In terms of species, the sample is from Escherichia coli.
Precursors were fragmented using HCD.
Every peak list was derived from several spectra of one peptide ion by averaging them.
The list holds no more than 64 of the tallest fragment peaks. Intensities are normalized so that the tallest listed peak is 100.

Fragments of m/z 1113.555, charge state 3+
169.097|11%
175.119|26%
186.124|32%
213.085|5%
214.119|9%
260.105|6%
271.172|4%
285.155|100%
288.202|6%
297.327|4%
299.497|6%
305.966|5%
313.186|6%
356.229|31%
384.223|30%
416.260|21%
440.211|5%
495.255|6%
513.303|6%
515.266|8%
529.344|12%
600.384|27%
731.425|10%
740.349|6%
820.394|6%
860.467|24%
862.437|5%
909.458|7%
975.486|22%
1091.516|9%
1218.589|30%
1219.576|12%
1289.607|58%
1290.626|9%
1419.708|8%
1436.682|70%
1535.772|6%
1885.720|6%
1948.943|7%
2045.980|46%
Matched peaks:
  175.119 y1 +R
  288.202 y2 +L
  416.260 y4 +GA
  529.344 y5 +L
  600.384 y6 +A
  731.425 y7 +M
  860.467 y8 +E
  975.486 y9 +D
  1218.589 y11 +QN(+0.98)
  1289.607 y12 +A
  1436.682 y13 +F
  1535.772 y14 +V
  1948.943 y18
  2045.980 y19 +P
  285.155 b3 +GLN
  384.223 b4 +V
  515.266 b5 +M
  271.172 y2-17
  740.349 b7-18
  356.229 a4
  186.124 internal-NV-28
  213.085 internal-PD
  214.119 internal-NV
  260.105 internal-MQ
  313.186 internal-ALGA
  440.211 internal-PDVQ
  1219.576 y11 isotope
  1290.626 y12 isotope
Candidates, best first:
1. GLNVMQN(+0.98)LLTAHPDVQAVFAQN(+0.98)DEMALGALR: 0.99
Modified residues: deamidation on N7 and deamidation on N22; Share of listed intensity explained: 89%; Bond coverage: 17 of 30; Source protein: Ribose import binding protein RbsB (rbsB, P02925); Location: 194-224